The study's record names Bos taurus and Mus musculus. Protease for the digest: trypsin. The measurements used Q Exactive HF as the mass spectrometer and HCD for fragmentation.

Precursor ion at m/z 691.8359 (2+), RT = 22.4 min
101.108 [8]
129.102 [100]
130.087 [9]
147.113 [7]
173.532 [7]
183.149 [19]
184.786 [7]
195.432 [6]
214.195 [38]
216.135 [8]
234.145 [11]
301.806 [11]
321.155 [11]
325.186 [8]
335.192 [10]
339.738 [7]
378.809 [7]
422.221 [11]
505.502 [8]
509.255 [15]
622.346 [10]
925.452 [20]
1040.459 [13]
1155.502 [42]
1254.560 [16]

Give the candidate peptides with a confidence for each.
KVDDSSELSSTSK
How sure: near certain, 99%
Competing matches: none

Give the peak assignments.
101.11 a1+, 129.10 y1-H2O+, 130.09 y1-NH3+, 147.11 y1+, 216.14 y2-H2O+, 234.15 y2+, 325.19 b3-H2O+, 335.19 y3+, 422.22 y4+, 509.26 y5+, 622.35 y6+, 925.45 y9+, 1040.46 y10+, 1155.50 y11+, 1254.56 y12+

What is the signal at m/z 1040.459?
m/z 1040.459 is identified as y10+, representing the last 10 residues (DSSELSSTSK), charge 1+.

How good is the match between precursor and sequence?
The m/z calculates to 691.8359, so the error is 0.0 ppm.

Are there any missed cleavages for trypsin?
Yes, 1: after K1.